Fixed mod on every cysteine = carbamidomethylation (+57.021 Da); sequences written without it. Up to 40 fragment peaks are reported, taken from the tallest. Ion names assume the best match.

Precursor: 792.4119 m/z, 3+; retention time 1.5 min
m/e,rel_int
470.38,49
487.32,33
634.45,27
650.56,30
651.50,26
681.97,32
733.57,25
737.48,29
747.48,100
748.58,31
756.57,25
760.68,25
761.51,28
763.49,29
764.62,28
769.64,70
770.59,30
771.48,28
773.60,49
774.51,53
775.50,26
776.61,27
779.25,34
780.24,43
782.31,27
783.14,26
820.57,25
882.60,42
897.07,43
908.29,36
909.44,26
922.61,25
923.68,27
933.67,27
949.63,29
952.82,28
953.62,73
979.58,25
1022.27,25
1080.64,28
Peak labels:
y4+	470.38
y13++	737.48
b13++	747.48
y7+	769.64
y7+ M+1	770.59
y8+	882.60
b16++	897.07
y16++	923.68
b17++	953.62
Top candidate: AQQAMQLMQEGNYIDALPLLK
Probability: 0.90
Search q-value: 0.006; Observed mass: 2374.214 Da

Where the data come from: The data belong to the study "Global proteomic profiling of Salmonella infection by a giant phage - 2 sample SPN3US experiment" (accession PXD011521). Digest: trypsin. Mass spectrometer: LTQ Orbitrap Velos. Fragment m/z values are accurate only to about 0.5.